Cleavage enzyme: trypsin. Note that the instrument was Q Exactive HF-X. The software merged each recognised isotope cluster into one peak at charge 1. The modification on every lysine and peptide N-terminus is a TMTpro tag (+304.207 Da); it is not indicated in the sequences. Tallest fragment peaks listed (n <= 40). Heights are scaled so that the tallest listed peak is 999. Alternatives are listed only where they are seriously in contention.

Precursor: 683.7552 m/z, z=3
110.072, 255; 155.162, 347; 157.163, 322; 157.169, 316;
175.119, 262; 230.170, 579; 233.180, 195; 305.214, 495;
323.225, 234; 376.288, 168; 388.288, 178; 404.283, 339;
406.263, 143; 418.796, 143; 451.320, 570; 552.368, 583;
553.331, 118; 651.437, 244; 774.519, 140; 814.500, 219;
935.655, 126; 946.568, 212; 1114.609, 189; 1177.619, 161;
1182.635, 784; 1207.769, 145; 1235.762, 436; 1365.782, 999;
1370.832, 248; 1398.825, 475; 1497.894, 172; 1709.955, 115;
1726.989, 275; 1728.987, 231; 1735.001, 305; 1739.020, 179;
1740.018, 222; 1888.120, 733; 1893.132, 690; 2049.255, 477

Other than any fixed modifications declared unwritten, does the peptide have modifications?
No reportable modification.

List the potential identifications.
1. VKVGNEYVTK (prob. 0.99)

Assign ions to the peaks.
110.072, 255 ?; 155.162, 347 ?; 157.163, 322 ?; 157.169, 316 ?;
175.119, 262 ?; 230.170, 579 ?; 233.180, 195 ?; 305.214, 495 intact tag;
323.225, 234 ?; 376.288, 168 a1; 388.288, 178 ?; 404.283, 339 b1;
406.263, 143 ?; 418.796, 143 b2(2+); 451.320, 570 y1; 552.368, 583 y2;
553.331, 118 ?; 651.437, 244 y3; 774.519, 140 ?; 814.500, 219 y4;
935.655, 126 b3; 946.568, 212 ?; 1114.609, 189 y7; 1177.619, 161 ?;
1182.635, 784 ?; 1207.769, 145 a6; 1235.762, 436 b6; 1365.782, 999 ?;
1370.832, 248 a7; 1398.825, 475 b7; 1497.894, 172 b8; 1709.955, 115 ?;
1726.989, 275 ?; 1728.987, 231 ?; 1735.001, 305 ?; 1739.020, 179 ?;
1740.018, 222 ?; 1888.120, 733 ?; 1893.132, 690 ?; 2049.255, 477 prec

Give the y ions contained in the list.
y1, y2, y3, y4 and y7.